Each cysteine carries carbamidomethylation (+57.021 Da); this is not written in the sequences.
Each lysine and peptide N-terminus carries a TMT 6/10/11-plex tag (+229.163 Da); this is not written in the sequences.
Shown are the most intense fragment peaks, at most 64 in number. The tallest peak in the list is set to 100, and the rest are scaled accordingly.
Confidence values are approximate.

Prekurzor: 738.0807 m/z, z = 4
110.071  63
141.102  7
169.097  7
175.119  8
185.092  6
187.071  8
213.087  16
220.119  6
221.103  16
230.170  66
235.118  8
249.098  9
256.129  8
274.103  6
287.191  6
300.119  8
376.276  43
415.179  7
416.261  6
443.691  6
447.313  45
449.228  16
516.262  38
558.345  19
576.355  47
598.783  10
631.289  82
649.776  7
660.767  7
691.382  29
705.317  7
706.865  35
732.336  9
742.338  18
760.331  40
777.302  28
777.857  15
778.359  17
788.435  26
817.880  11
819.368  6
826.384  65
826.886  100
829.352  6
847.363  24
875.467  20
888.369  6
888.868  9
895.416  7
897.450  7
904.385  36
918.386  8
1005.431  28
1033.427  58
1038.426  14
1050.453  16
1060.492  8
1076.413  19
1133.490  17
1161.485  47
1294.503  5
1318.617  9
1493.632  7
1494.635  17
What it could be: unassigned
Measured neutral mass: 2948.294 Da

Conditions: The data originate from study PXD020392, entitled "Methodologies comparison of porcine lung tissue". Source organism: Sus scrofa domesticus. Sample details: material: lung tissue; tmt mix: control and hydrogen sulfide inhalation lung samples; fraction: fraction 4. Digested with trypsin. Mass spectrometer Orbitrap Fusion Lumos, fragmentation HCD.